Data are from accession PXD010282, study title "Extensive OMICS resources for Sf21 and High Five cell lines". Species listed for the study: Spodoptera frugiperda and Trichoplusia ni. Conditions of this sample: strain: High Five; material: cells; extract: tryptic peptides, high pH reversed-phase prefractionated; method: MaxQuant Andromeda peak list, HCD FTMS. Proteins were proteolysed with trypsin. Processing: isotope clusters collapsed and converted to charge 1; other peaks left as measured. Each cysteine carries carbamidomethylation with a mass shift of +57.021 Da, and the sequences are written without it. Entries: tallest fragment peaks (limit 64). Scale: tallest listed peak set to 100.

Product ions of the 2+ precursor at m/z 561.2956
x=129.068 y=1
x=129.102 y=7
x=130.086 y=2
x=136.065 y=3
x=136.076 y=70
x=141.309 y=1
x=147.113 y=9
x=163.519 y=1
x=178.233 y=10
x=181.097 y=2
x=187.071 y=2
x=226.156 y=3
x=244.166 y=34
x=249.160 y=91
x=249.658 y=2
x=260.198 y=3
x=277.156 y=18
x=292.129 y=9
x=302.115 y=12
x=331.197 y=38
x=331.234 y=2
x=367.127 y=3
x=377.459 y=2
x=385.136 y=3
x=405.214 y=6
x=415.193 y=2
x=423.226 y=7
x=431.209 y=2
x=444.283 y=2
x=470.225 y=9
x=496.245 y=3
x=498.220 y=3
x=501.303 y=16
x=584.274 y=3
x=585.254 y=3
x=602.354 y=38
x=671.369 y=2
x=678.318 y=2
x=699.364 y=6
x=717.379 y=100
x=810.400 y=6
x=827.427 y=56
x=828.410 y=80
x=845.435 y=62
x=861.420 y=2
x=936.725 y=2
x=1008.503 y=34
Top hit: LYQN(+0.98)TGISPK
Match probability: 99%
Mods: deamidation on N4
Chemical formula: C50H80N12O17
Bond coverage: 9 of 9
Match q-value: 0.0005
Protein match: Sterol carrier protein 2 (LOC113497353, A0A7E5VWG5)
Position in protein: 277-286
Species: Trichoplusia ni
Measured neutral mass: 1120.577 Da
Order not shown by the fragments: none
Ions assigned: 129.10 y1-H2O | 130.09 y1-NH3 | 136.08 immonium Y | 147.11 y1 | 226.16 y2-H2O | 244.17 y2 | 249.16 a2 | 277.16 b2 | 292.13 internal YQ | 331.20 y3 | 405.21 b3 | 423.23 y8^2 | 444.28 y4 | 496.25 y9-NH3^2 | 501.30 y5 | 602.35 y6 | 678.32 b6 | 699.36 y7-H2O | 717.38 y7 | 827.43 y8-H2O | 828.41 y8-NH3 | 845.44 y8 | 1008.50 y9